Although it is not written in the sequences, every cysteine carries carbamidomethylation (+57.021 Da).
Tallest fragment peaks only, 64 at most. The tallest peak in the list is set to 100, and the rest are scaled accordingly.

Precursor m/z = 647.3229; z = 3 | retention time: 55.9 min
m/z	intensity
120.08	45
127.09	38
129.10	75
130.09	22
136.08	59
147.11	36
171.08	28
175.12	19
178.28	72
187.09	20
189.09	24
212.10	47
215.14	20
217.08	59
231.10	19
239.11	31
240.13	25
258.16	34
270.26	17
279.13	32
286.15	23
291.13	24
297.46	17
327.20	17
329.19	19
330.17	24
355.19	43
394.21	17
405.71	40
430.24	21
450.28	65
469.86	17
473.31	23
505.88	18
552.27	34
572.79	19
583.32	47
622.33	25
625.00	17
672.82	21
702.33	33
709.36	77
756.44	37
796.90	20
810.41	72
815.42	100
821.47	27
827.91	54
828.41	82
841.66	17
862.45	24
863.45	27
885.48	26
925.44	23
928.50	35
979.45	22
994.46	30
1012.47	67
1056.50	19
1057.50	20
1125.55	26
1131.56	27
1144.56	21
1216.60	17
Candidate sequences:
* TDLEKDIISDTSGDFRK (secure, 99%)
Mods: none
Bond coverage: 11 of 16
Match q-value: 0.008
Precursor neutral mass: 1938.947 Da
Order not fixed by the main ion series: T1-D2, E4-D6, G13-D14, F15-R16
Matched peaks: b7 at 815.42, y6 at 709.36, y1-H2O at 129.10, y7 at 810.41, y9 at 1012.47, y3 at 450.28, b2 at 217.08, F immonium at 120.08, y6++ at 355.19, y7++ at 405.71, y1 at 147.11, b8 at 928.50, b6 at 702.33, y9-H2O at 994.46, y10 at 1125.55, y5 at 622.33, y15++ at 862.45, a2 at 189.09, b3 at 330.17, y8 at 925.44, y1-NH3 at 130.09, y14-H2O++ at 796.90

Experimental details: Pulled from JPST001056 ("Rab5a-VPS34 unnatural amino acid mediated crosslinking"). The sample was taken from Homo sapiens. Conditions of this sample: material: SDS-PAGE gel band of crosslinked product (~126 kDa); treatment: crosslinking with Rab5a(Q79L)-GTP carrying BrCO6K at position 84; crosslinking partner: VPS34 complex II. Peptides were generated by digestion with trypsin. MS/MS acquired on Orbitrap Fusion Lumos.